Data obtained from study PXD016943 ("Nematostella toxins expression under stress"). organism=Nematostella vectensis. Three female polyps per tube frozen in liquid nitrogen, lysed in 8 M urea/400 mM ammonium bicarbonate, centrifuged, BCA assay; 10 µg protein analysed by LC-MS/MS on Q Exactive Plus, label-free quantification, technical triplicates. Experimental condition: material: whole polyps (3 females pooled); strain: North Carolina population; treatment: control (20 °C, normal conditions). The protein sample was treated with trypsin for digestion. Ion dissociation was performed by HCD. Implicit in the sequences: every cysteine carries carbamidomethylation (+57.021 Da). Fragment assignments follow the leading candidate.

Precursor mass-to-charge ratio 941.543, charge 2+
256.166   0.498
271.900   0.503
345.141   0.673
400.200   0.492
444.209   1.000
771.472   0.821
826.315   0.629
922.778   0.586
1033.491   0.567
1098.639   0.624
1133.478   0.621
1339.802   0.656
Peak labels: 771.472 = y7, 1339.802 = y12, 345.141 = b3 +DTQ, 444.209 = b4 +V
Possible peptides: {"DTQVVQIVLDGLNNILK": 0.90}
Formula: C83H144N22O27 | Calculated monoisotopic mass: 1881.0571 Da | Share of listed intensity explained: 41% | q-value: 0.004 | Protein's organism: Nematostella vectensis | Observed mass: 1881.071 Da | Residues the ladder does not order: D1-Q3, Q6-D10, G11-K17